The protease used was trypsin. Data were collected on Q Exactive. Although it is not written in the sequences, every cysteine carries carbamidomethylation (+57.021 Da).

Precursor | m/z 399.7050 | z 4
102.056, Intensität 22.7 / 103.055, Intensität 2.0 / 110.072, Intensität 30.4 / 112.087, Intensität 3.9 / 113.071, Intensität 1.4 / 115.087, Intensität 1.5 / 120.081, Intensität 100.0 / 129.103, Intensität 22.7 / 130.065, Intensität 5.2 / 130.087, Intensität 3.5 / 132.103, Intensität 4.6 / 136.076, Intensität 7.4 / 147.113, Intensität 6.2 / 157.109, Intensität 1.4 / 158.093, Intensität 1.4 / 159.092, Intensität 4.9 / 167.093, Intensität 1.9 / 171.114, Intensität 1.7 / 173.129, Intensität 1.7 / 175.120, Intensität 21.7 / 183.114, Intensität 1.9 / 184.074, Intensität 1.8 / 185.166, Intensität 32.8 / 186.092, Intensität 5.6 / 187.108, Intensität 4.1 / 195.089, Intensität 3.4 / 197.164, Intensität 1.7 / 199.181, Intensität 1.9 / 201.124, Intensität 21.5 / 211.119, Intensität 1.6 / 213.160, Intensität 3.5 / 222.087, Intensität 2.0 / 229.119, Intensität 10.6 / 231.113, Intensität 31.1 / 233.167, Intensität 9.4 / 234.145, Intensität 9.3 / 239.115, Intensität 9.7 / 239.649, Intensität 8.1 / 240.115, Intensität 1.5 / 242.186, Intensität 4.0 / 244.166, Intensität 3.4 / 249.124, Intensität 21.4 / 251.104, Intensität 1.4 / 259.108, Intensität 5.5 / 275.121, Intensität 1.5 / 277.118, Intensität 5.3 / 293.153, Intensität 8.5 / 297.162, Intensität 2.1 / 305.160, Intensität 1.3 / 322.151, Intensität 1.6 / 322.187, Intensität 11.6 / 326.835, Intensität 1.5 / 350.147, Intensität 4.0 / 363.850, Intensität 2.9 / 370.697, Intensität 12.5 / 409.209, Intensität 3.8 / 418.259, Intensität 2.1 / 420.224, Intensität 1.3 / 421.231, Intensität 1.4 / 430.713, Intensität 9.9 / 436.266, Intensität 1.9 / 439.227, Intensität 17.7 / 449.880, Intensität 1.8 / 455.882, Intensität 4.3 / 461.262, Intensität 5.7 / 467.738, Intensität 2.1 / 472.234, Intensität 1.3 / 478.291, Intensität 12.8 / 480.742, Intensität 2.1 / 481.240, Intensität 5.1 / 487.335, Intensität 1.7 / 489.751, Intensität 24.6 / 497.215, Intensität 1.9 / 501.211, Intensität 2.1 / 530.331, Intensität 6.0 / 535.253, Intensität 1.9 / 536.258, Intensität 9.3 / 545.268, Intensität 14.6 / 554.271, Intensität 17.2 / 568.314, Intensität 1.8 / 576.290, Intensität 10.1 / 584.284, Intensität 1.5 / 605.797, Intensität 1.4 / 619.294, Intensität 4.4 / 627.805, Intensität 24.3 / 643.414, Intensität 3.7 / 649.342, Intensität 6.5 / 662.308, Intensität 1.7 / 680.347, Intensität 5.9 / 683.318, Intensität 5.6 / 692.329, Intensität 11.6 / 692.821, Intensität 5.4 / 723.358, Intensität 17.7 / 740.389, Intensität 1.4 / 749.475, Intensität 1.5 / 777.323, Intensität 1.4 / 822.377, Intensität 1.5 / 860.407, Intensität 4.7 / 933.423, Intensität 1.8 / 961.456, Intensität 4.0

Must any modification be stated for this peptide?
No, none.

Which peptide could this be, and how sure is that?
IVEFETHFDRFR [0.99]

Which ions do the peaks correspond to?
175.120 -> y1 | 322.187 -> y2 | 478.291 -> y3 | 239.649 -> y3++ | 297.162 -> y4++ | 740.389 -> y5 | 370.697 -> y5++ | 439.227 -> y6++ | 293.153 -> y6+++ | 489.751 -> y7++ | 326.835 -> y7+++ | 554.271 -> y8++ | 627.805 -> y9++ | 692.329 -> y10++ | 213.160 -> b2 | 157.109 -> y1-H2O | 158.093 -> y1-NH3 | 305.160 -> y2-NH3 | 461.262 -> y3-NH3 | 576.290 -> y4-NH3 | 723.358 -> y5-NH3 | 430.713 -> y6-NH3++ | 961.456 -> y7-NH3 | 480.742 -> y7-H2O++ | 481.240 -> y7-NH3++ | 545.268 -> y8-H2O++ | 619.294 -> y9-NH3++ | 683.318 -> y10-H2O++ | 185.166 -> a2 | 201.124 -> int VE-CO | 211.119 -> int TH-CO | 229.119 -> int VE | 239.115 -> int TH | 249.124 -> int EF-CO | 259.108 -> int EF-H2O | 277.118 -> int EF | 501.211 -> int THFD | 102.056 -> E immonium | 110.072 -> H immonium | 112.087 -> R-NH3 immonium | 120.081 -> F immonium

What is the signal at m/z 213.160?
Identity of m/z 213.160: b2 - the first 2 residues (IV), charge 1+.

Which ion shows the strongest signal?
The signal at m/z 120.081 corresponds to F immonium, namely the immonium ion of phenylalanine.

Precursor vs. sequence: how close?
Taking 399.7046 as the calculated m/z, the error equals +1.0 ppm.